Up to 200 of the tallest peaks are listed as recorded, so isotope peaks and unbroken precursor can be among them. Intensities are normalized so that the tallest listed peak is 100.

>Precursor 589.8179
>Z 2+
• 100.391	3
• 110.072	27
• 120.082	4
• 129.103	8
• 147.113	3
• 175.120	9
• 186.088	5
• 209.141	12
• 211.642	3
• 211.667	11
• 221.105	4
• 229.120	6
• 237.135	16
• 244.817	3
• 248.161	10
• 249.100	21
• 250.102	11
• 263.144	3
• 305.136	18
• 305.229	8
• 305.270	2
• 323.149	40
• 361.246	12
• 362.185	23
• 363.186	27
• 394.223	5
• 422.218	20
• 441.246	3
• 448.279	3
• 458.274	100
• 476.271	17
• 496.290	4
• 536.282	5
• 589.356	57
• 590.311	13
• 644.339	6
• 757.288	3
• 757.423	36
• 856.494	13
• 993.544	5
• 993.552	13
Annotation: y1 at 175.120, y4 at 458.274, y6 at 644.339, y7 at 757.423, y8 at 856.494, y9 at 993.544, b2 at 186.088, b3 at 323.149, b4 at 422.218, y4-NH3 at 441.246, b3-H2O at 305.136, a4 at 394.223, internal HV-CO at 209.141, internal HV at 237.135, imm(H) at 110.072
Peptide: GQHVIADPSVR 99%
Elemental formula: C50H83N17O16
Theoretical neutral mass: 1177.6204 Da
Error: +0.7 ppm
Matched intensity: 53%
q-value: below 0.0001
Protein match: Glycine--tRNA ligase beta subunit (glyS, P54381)
Measured neutral mass: 1177.621 Da
Order taken from the database: G1-Q2, A6-D7, P8-V10

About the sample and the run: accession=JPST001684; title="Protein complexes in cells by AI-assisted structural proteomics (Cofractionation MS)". The material is from Bacillus subtilis subsp. subtilis str. 168. Protein cleavage by trypsin. Spectra from Q Exactive.